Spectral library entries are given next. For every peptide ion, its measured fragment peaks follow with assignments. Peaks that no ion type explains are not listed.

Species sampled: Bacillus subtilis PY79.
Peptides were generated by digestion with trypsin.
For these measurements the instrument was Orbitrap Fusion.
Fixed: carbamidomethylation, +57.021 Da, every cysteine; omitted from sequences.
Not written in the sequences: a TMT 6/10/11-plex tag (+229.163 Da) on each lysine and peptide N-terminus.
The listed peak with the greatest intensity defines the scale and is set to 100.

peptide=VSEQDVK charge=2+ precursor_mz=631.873
-----
[230.170] 100 "cleaved tag"
[301.244] 23 "a1"
[329.239] 26 "b1"
[376.276] 42 "y1"
[416.272] 12 "b2"
[460.169] 4 "int(SEQD)"
[475.345] 54 "y2"
[517.319] 8 "a3"
[545.314] 18 "b3"
[590.372] 9 "y3"
[645.378] 4 "a4"
[673.373] 10 "b4"
[718.432] 12 "y4"
[788.400] 72 "b5"
[847.471] 8 "y5"
[887.469] 17 "b6"
[934.506] 42 "y6"
-----
Estimated confidence: very high, 99%

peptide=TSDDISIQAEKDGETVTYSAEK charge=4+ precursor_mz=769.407
-----
[136.076] 62 "imm. Y"
[173.129] 10 "int(IS-CO)"
[201.124] 11 "int(IS)"
[230.171] 90 "cleaved tag"
[376.277] 85 "y1"
[505.321] 62 "y2"
[533.279] 19 "b3"
[576.359] 53 "y3"
[648.308] 100 "b4"
[663.392] 79 "y4"
[761.395] 45 "b5"
[826.456] 28 "y5"
[830.414] 84 "b6-H2O"
[848.425] 83 "b6"
[927.504] 22 "y6"
[943.493] 15 "b7-H2O"
[961.508] 33 "b7"
[1646.912] 17 "b11"
[1761.941] 27 "b12"
[1920.007] 22 "a14"
[1948.002] 59 "b14"
[2031.039] 53 "b15-H2O"
[2049.048] 20 "b15"
[2231.161] 37 "b17-H2O"
-----
Estimated confidence: very high, 99%

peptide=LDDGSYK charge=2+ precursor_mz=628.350
-----
[136.076] 7 "imm. Y"
[230.171] 100 "cleaved tag"
[315.260] 22 "a1"
[343.255] 19 "b1"
[376.276] 35 "y1"
[458.282] 50 "b2"
[539.340] 13 "y2"
[573.309] 94 "b3"
[626.373] 9 "y3"
[630.331] 7 "b4"
[683.394] 97 "y4"
[689.369] 6 "a5"
[717.363] 11 "b5"
[798.421] 35 "y5"
[852.432] 9 "a6"
[880.427] 8 "b6"
[913.448] 26 "y6"
-----
Estimated confidence: very high, 99%

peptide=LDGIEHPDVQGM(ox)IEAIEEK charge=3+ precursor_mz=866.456
-----
[110.071] 55 "imm. H"
[213.087] 20 "int(PD)"
[230.170] 65 "cleaved tag"
[376.276] 56 "y1"
[447.748] 24 "b6 2+"
[458.282] 23 "b2"
[505.319] 19 "y2"
[515.303] 16 "b3"
[600.393] 18 "a4"
[603.324] 12 "b9 2+"
[628.388] 32 "b4"
[634.362] 30 "y3"
[729.436] 17 "y4-H2O"
[747.447] 22 "y4"
[757.431] 100 "b5"
[818.484] 29 "y5"
[894.490] 52 "b6"
[947.526] 21 "y6"
[1106.570] 90 "b8"
[1200.666] 27 "y9-CH4SO"
[1333.699] 19 "b10"
[1390.720] 31 "b11"
-----
Estimated confidence: very high, 99%

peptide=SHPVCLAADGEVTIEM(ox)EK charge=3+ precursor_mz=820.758
-----
[110.071] 17 "imm. H"
[230.170] 95 "cleaved tag"
[376.276] 58 "y1"
[454.262] 79 "b2"
[497.772] 15 "b7 2+"
[498.273] 19 "y6 2+"
[505.319] 24 "y2"
[588.357] 32 "y3-CH4SO"
[622.390] 61 "a4"
[650.384] 60 "b4"
[717.400] 46 "y4-CH4SO"
[810.410] 100 "b5"
[830.484] 19 "y5-CH4SO"
[923.502] 38 "b6"
[931.533] 30 "y6-CH4SO"
[995.536] 17 "y6"
[1180.586] 19 "b9"
[1395.685] 18 "y10"
-----
Estimated confidence: very high, 99%